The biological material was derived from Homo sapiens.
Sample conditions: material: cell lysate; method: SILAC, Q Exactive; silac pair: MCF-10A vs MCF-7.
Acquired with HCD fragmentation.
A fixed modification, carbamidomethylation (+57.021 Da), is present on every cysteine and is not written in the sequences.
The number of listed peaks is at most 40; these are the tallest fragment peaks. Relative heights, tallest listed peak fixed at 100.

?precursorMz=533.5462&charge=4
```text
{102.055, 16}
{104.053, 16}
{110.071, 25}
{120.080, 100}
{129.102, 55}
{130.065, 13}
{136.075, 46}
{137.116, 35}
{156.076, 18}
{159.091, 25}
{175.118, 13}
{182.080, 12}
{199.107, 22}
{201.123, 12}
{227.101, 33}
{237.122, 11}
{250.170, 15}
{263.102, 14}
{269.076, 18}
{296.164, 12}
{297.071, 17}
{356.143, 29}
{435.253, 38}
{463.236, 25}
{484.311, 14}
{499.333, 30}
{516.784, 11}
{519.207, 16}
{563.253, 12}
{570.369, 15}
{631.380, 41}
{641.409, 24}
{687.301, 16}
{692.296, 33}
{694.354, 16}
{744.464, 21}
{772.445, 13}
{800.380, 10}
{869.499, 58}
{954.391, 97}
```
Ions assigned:
y1 +R: 175.12
y4 +PKV: 499.33
y4^2+: 250.17
y5 +A: 570.37
y6 +A: 641.41
y7 +M: 772.45
y8 +P: 869.50
y8^2+: 435.25
y9^2+ +Y: 516.78
y12^2+ +PEE: 694.35
y12^3+: 463.24
b4: 484.31
b5 +F: 631.38
b6 +L: 744.46
internal PE-CO: 199.11
internal PE: 227.10
internal PEE: 356.14
internal PEEY: 519.21
immonium E: 102.06
immonium M: 104.05
immonium F: 120.08
immonium Y: 136.08
Ranked matches:
1. KLELFLPEEYPMAAPKVR | 0.99
Modifications: none | Elemental formula: C100H159N23O26S | Calculated monoisotopic mass: 2130.1547 Da | Precursor mass error: +0.5 ppm | Protein match: Ubiquitin-conjugating enzyme E2 N (UBE2N, P61088) | Species: Homo sapiens | Residues whose order the peaks leave open: K1-L4, P7-E9, P15-V17